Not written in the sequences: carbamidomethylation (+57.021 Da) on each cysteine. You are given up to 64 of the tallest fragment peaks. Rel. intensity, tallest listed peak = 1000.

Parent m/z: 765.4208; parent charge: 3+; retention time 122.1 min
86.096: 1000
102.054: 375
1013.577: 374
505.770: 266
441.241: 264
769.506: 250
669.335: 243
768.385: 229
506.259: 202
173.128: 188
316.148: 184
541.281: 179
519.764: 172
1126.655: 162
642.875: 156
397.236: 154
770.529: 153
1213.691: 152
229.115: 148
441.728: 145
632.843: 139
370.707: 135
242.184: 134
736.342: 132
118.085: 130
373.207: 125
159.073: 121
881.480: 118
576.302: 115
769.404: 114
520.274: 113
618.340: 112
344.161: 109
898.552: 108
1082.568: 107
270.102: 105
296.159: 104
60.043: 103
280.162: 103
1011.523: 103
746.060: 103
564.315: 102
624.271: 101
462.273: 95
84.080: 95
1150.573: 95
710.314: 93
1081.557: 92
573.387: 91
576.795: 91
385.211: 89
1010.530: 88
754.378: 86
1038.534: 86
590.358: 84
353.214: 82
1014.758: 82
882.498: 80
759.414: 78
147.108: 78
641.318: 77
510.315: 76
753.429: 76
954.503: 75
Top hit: (+43.01)-SGRPLDVLEASLDEPVTVLLK, 0.75 or anything else, 0.25
Observed mass: 2293.241 Da
Peak annotations: 60.043 S immonium | 84.080 K-NH3 immonium | 86.096 L/I immonium | 102.054 E immonium | 159.073 int. AS | 229.115 int. LD | 242.184 y2-H2O | 316.148 int. SLD | 344.161 b3 | 441.241 b8^2 | 505.770 b9^2 | 541.281 b10^2 | 573.387 y5 | 632.843 b12-NH3^2 | 642.875 y12^2 | 669.335 b6 | 754.378 b14-H2O^2 | 759.414 precursor-H2O^3 | 768.385 b7 | 769.506 y7 | 881.480 b8 | 898.552 y8 | 1010.530 b9 | 1013.577 y9 | 1081.557 b10 | 1082.568 b10 M+1 | 1126.655 y10 | 1150.573 b11-H2O | 1213.691 y11

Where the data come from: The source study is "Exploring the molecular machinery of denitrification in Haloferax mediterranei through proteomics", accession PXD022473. organism=Haloferax mediterranei ATCC 33500. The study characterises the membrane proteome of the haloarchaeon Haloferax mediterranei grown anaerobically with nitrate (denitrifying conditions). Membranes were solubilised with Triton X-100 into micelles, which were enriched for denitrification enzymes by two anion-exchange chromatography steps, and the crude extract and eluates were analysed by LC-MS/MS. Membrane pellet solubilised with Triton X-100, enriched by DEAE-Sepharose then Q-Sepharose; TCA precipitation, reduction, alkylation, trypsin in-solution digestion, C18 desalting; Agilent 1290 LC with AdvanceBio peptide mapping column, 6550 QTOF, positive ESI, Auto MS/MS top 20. Conditions of this sample: strain: R-4 (ATCC 33500); material: membrane fraction (detergent micelles); genotype: wild type; treatment: anaerobic with 50 mM nitrate (denitrifying); time: 6 days anaerobic incubation; medium: 20% salt water with 0.5% yeast extract; extract: Triton X-100 solubilised membrane proteins; method: reversed-phase peptide LC, positive ESI QTOF, Auto MS/MS. The protease here was trypsin. For these spectra the fragmentation method was CID.